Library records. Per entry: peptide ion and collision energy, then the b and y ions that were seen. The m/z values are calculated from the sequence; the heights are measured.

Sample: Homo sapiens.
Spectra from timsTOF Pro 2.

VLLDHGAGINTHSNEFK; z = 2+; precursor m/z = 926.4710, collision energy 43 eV
• [578.33 33] <b(5)>
• [624.30 40] <y(5)>
• [635.35 25] <b(6)>
• [763.41 58] <b(8)>
• [862.41 100] <y(7)>
• [976.45 27] <y(8)>
• [990.54 63] <b(10)>
• [1315.68 30] <b(13)>

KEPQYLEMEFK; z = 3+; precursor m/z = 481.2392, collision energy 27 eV
• [294.18 100] <y(2)>
• [398.70 62] <y(6)^2>
• [423.22 23] <y(3)>
• [483.26 71] <b(4)>
• [554.26 41] <y(4)>
• [646.32 44] <b(5)>
• [683.31 64] <y(5)>
• [759.40 43] <b(6)>
• [796.39 54] <y(6)>
• [959.45 30] <y(7)>

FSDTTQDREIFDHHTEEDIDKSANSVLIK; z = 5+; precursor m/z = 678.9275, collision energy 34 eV
• [235.11 71] <b(2)>
• [373.28 60] <y(3)>
• [559.38 82] <y(5)>
• [670.81 72] <b(11)^2>
• [673.42 41] <y(6)>
• [680.29 81] <b(6)>
• [744.46 81] <y(7)>
• [831.49 42] <y(8)>
• [865.38 50] <b(14)^2>
• [899.96 100] <y(16)^2>
• [959.59 41] <y(9)>
• [968.49 45] <y(17)^2>
• [1099.54 15] <y(19)^2>
• [1102.46 54] <b(18)^2>
• [1187.70 51] <y(11)>